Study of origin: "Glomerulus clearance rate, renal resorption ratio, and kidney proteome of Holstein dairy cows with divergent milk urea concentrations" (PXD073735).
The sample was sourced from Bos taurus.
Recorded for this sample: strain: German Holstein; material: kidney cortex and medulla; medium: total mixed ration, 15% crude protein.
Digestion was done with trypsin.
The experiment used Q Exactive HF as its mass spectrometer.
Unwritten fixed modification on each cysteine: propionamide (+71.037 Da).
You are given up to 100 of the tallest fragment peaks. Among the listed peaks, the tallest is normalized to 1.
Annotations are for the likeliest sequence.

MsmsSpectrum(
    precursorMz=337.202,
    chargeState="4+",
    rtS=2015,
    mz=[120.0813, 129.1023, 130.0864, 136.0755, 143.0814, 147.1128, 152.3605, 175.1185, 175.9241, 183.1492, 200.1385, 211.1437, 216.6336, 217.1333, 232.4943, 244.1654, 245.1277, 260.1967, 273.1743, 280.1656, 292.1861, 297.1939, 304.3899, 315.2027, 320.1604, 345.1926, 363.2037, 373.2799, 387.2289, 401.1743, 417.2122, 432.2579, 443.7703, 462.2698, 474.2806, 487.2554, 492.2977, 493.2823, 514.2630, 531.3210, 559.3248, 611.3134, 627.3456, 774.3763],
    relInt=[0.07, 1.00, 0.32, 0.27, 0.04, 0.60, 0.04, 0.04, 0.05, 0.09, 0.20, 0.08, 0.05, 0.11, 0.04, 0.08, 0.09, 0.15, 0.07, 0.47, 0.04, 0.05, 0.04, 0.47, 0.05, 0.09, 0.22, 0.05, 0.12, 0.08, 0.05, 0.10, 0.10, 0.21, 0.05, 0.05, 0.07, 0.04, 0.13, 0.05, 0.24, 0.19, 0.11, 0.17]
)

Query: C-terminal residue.
Lysine, K.

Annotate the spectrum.
  129.10 y1-H2O
  130.09 y1-NH3
  136.08 imm. Y
  147.11 y1
  200.14 b2
  260.20 y2
  345.19 b3-H2O
  363.20 b3
  373.28 y3
  387.23 y6(2+)
  401.17 internal RED
  443.77 y7(2+)
  487.26 b8(2+)
  492.30 y8(2+)
  514.26 internal IRED
  611.31 internal PIRED

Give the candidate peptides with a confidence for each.
AKYPIREDLLK 99%

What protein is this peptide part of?
Deoxyribose-phosphate aldolase (DERA, Q3T0V9), residues 75 to 85.